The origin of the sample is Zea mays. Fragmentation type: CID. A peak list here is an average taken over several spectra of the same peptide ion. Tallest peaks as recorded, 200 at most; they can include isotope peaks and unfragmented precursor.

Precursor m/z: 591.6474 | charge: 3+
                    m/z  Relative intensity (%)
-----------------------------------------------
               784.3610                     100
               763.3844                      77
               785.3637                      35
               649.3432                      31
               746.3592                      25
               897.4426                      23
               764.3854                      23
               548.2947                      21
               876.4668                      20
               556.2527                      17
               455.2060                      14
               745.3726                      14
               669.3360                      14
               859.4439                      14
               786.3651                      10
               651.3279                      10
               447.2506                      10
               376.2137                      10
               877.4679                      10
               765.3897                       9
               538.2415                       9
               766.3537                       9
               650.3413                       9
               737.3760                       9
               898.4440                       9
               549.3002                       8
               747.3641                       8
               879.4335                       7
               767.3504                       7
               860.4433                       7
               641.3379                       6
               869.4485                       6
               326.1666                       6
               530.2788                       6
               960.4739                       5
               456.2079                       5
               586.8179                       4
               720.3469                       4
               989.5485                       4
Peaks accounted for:
- 376.2137: y3
- 447.2506: y4
- 548.2947: y5
- 649.3432: y6
- 763.3844: y7
- 876.4668: y8
- 989.5485: y9
- 326.1666: b3
- 455.2060: b4
- 556.2527: b5
- 669.3360: b6
- 784.3610: b7
- 897.4426: b8
- 745.3726: y7-H2O
- 746.3592: y7-NH3
- 859.4439: y8-NH3
- 538.2415: b5-H2O
- 651.3279: b6-H2O
- 766.3537: b7-H2O
- 879.4335: b8-H2O
- 641.3379: a6
- 869.4485: a8
- 456.2079: b4 iso1
- 549.3002: y5 iso1
- 650.3413: y6 iso1
- 747.3641: y7-NH3 iso1
- 764.3854: y7 iso1
- 765.3897: y7 iso2
- 767.3504: b7-H2O iso1
- 785.3637: b7 iso1
- 786.3651: b7 iso2
- 860.4433: y8-NH3 iso1
- 877.4679: y8 iso1
- 898.4440: b8 iso1
Possible sequences:
#1 PDIETLDILNTTATQK - 99%
PTMs: none | Molecular formula: C76H129N19O29 | Share of listed intensity explained: 95% | Stretches of unproven order: P1-I3, T14-K16